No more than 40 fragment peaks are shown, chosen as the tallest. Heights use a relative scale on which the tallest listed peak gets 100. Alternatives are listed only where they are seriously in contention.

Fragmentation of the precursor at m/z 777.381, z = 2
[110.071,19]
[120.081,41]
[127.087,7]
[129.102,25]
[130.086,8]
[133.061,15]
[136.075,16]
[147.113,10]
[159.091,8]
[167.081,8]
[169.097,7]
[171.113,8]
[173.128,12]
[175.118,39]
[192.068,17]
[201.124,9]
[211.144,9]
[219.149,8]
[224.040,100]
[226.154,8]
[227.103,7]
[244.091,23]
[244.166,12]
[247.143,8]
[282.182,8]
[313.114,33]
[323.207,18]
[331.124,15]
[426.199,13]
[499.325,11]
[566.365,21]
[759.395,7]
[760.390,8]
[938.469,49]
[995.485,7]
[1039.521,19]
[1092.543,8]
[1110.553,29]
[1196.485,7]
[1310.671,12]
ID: DQSLATPYLQFDR (confident)
Modifications: none; Share of listed intensity explained: 46%; Bond coverage: 6 of 12; Measured neutral mass: 1552.747 Da; Order not shown by the fragments: D1-Q2, P7-D12
Ions assigned:
- 938.47: y7
- 120.08: immonium F
- 175.12: y1
- 313.11: b3-H2O
- 1110.55: y9
- 244.09: b2
- 1039.52: y8
- 136.08: immonium Y
- 331.12: b3
- 426.20: b4-H2O
- 173.13: SL-CO internal
- 1310.67: y11
- 201.12: SL internal
- 1092.54: y9-H2O

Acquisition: Proteolytic enzyme: trypsin. The instrument in this experiment was Q Exactive HF.